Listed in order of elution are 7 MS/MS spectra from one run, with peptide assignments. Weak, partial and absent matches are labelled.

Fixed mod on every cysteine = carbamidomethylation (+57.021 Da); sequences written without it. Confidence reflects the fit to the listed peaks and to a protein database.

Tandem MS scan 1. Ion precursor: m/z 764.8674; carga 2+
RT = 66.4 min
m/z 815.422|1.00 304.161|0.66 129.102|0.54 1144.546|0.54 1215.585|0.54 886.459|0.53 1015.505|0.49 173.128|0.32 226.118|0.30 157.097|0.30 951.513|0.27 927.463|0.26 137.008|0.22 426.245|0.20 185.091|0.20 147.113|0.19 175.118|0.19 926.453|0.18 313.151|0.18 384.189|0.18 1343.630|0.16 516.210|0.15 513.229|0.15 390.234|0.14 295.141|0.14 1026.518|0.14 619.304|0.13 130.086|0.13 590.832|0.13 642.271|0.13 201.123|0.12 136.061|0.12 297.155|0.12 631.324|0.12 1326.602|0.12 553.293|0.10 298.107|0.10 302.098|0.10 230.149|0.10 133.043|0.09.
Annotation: none
Interpretation: unknown

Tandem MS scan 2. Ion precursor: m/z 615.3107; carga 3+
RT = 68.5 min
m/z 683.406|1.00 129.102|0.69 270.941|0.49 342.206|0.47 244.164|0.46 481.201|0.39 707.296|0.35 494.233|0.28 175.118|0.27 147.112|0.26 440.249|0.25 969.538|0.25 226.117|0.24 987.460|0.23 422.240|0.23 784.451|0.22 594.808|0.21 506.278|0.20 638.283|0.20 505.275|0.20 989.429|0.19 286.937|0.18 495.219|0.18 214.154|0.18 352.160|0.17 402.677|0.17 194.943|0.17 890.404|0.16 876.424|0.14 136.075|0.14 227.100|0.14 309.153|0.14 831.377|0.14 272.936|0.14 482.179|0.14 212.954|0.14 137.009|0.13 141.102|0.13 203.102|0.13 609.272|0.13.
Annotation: none
Interpretation: unidentified

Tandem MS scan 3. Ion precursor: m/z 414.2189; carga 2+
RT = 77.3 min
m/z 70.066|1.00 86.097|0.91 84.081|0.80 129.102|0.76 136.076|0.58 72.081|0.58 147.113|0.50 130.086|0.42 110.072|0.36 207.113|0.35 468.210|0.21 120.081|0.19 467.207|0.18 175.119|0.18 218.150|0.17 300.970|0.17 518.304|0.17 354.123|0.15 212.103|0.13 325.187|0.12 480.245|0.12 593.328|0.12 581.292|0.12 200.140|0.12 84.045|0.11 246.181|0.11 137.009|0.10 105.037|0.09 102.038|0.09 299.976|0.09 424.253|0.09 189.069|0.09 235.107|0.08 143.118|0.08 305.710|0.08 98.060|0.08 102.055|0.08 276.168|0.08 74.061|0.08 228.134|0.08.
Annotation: 84.081: imm. K-NH3, 86.097: imm. L/I, 120.081: imm. F, 129.102: y1-H2O+, 130.086: y1-NH3+, 136.076: imm. Y, 147.113: y1+, 200.140: y2-H2O+, 207.113: a2+, 218.150: y2+, 235.107: b2+, 480.245: y4+, 593.328: y5+
Interpretation: AYIFDAK 65%

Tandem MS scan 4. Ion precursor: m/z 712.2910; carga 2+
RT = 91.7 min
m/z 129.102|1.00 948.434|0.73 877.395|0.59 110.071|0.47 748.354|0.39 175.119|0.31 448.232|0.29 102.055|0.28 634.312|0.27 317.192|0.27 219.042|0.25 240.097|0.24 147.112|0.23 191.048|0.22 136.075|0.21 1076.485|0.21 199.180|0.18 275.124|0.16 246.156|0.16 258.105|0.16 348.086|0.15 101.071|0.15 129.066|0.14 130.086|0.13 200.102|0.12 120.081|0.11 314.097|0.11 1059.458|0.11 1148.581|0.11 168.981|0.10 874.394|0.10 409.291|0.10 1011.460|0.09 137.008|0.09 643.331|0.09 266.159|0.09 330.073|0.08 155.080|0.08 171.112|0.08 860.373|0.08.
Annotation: none
Interpretation: unassigned

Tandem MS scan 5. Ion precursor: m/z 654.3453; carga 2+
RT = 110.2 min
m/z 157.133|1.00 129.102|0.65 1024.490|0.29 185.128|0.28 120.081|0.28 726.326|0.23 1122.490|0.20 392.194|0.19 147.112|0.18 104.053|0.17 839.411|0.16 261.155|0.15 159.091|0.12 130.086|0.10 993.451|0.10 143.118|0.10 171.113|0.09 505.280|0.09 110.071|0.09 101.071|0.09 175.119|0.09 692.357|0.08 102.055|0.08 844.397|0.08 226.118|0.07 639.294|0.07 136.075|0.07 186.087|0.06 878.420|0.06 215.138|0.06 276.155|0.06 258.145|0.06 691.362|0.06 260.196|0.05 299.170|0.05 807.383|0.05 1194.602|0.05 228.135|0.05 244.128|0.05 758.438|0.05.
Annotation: none
Interpretation: not identified

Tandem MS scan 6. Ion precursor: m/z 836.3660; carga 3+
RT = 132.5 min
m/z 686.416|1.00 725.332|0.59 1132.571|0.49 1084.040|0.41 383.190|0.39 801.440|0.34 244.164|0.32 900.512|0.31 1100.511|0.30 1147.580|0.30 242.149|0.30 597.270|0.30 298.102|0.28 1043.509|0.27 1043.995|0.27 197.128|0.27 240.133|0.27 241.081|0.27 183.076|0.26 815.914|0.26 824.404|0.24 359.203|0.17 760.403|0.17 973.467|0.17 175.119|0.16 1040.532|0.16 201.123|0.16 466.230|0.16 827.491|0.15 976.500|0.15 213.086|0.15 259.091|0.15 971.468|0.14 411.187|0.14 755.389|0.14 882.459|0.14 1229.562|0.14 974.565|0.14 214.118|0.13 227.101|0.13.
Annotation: none
Interpretation: not identified

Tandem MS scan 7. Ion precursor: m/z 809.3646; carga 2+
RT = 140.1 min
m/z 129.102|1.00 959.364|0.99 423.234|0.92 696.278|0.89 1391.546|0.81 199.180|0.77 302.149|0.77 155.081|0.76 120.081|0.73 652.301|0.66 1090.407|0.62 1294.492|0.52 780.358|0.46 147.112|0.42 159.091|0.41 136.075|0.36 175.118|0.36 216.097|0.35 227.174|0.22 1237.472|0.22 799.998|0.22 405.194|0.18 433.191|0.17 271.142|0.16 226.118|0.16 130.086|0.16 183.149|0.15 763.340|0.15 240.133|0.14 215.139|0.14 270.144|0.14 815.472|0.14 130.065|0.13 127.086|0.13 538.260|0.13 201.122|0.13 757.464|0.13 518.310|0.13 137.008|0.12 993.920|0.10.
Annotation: none
Interpretation: no peptide assigned

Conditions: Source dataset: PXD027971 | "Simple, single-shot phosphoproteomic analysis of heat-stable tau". Species listed for the study: Macaca mulatta and Rattus norvegicus. Conditions of this sample: material: dorsolateral prefrontal cortex; time: 28.6 years of age; age group: aged; extract: heat-stable fraction, total lysate (unenriched). Cleaved with trypsin. The measurements were made on Q Exactive.